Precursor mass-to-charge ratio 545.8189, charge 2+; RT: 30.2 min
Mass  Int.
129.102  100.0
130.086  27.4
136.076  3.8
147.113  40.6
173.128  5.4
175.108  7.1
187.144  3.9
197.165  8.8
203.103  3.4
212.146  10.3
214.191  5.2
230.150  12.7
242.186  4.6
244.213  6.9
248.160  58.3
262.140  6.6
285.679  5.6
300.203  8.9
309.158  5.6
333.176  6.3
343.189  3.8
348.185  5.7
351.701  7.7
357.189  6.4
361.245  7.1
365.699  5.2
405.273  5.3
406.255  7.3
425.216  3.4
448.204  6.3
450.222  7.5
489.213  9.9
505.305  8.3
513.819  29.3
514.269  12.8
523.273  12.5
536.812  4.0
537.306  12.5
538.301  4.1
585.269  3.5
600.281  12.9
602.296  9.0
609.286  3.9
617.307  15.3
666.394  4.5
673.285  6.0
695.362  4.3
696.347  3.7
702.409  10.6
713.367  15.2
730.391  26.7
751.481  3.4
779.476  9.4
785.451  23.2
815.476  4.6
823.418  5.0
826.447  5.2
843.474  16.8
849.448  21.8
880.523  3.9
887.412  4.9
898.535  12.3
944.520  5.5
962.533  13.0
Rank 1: KIM(ox)NNLITK 0.99
PTMs: oxidation on M3 | Calculated mass: 1089.6216 Da | Error: +1.5 ppm | Bonds covered: 7 of 8 | Neutral mass: 1089.623 Da | Residues whose order the peaks leave open: none
Ion assignments:
- 147.113: y1
- 248.160: y2
- 361.245: y3
- 702.409: y6
- 849.448: y7
- 962.533: y8
- 242.186: b2
- 617.307: b5
- 309.158: b5^2
- 730.391: b6
- 365.699: b6^2
- 843.474: b7
- 944.520: b8
- 129.102: y1-H2O
- 130.086: y1-NH3
- 230.150: y2-H2O
- 785.451: y7-CH4SO
- 898.535: y8-CH4SO
- 600.281: b5-NH3
- 666.394: b6-CH4SO
- 713.367: b6-NH3
- 357.189: b6-NH3^2
- 779.476: b7-CH4SO
- 826.447: b7-NH3
- 880.523: b8-CH4SO
- 214.191: a2
- 815.476: a7
- 513.819: precursor-CH4SO^2
- 536.812: precursor-H2O^2
- 537.306: precursor-NH3^2
- 489.213: int. IM(ox)NN

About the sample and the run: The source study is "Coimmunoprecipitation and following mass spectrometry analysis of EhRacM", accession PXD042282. Material from Entamoeba histolytica HM-1:IMSS was analysed. Experimental condition: strain: HM-1:IMSS; material: trophozoites; genotype: empty vector (pEhEx-HA mock); treatment: DSP crosslinking; medium: BIS medium; extract: anti-HA co-immunoprecipitation eluate. Digestion: trypsin. Instrument = Orbitrap Fusion Lumos.